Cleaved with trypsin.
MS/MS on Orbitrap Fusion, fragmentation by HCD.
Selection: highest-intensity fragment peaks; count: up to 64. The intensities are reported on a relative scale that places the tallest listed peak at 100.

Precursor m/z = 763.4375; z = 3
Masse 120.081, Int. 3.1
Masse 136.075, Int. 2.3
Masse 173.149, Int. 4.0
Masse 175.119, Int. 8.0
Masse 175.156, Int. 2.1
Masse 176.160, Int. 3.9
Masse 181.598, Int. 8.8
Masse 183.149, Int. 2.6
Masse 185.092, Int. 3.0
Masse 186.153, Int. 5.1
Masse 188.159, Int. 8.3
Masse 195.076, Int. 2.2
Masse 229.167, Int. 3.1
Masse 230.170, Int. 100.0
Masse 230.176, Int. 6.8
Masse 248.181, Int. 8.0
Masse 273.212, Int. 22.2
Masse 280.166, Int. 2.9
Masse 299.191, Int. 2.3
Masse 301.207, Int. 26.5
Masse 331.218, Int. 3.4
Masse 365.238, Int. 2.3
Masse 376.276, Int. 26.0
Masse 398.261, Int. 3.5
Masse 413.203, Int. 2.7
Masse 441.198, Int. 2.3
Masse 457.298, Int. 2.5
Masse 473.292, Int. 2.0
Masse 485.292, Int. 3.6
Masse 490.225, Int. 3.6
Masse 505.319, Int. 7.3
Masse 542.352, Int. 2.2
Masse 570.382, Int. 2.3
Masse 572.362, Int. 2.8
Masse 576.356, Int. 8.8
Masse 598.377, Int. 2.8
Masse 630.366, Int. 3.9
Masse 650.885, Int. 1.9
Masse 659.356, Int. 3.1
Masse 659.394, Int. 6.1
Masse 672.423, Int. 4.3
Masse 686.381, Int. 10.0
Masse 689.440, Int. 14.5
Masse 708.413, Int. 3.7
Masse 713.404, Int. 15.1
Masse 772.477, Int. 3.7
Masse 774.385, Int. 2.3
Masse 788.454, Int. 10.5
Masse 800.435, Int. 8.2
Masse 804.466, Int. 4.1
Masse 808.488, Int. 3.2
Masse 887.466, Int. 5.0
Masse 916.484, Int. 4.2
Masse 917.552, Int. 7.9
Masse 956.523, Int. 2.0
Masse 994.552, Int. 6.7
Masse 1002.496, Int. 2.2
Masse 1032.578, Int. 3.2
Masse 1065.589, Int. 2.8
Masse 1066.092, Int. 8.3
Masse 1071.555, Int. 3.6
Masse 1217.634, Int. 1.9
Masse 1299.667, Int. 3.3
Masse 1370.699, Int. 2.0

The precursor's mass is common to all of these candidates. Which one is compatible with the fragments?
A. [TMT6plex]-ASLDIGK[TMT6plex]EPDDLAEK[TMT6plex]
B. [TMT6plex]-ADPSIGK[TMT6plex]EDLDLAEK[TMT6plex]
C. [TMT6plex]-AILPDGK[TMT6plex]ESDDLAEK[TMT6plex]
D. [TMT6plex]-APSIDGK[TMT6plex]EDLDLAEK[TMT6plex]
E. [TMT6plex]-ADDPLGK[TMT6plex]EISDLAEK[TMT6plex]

D

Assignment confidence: confident
Explained peaks: y1 (376.28); y2 (505.32); y3 (576.36); y4 (689.44); y5 (804.47); y6 (917.55); y7 (1032.58); y10(2+) (788.45); y14(2+) (994.55); b1 (301.21); b2 (398.26); b3 (485.29); b4 (598.38); b5 (713.40); b9(2+) (686.38); b11(2+) (800.44); y3-NH3(2+) (280.17); a1 (273.21); a3 (457.30); a4 (570.38); int(PS) (185.09); int(PSID) (413.20); int(DGK[TMT6plex]E) (659.36); tag ion (230.17)